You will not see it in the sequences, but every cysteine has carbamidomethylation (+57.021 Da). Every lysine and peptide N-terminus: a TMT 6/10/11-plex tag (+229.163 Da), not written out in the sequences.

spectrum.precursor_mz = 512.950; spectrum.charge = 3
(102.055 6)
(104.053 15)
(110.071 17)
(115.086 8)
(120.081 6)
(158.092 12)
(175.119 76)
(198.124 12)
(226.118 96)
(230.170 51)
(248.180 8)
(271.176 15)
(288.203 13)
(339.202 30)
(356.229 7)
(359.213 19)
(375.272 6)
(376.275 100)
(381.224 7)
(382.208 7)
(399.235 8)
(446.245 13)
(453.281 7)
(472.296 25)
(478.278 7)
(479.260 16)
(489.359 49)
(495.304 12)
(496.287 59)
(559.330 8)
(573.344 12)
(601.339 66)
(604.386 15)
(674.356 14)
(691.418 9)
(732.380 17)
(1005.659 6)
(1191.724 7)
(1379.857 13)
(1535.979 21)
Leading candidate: ELEMNSDLK
Estimated confidence: near certain, 99%
Alternatives: none in contention
Elemental formula: C60[13C]8H115N13[15N]2O22S
Calculated monoisotopic mass: 1535.8271 Da
Intensity explained: 43%
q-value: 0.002
From protein: Small ribosomal subunit protein eS7 (RPS7, P62081)
Position in protein: 29-37
Stretches of unproven order: none
Assignments: 376.28 y1 +K; 489.36 y2 +L; 604.39 y3 +D; 691.42 y4 +S; 359.21 b1 +E; 472.30 b2 +L; 601.34 b3 +E; 732.38 b4 +M; 573.34 a3; 102.06 imm. E; 104.05 imm. M; 230.17 whole tag

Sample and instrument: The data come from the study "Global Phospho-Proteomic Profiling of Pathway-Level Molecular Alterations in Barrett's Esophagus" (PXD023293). Taxon: Homo sapiens. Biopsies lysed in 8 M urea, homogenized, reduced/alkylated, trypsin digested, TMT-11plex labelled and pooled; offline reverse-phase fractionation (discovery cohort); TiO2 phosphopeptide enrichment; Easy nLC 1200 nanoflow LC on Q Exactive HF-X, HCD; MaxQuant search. Digested with trypsin. The instrument used was Q Exactive HF-X. Fragment m/z values are singly charged equivalents where a charge could be assigned, and as recorded otherwise.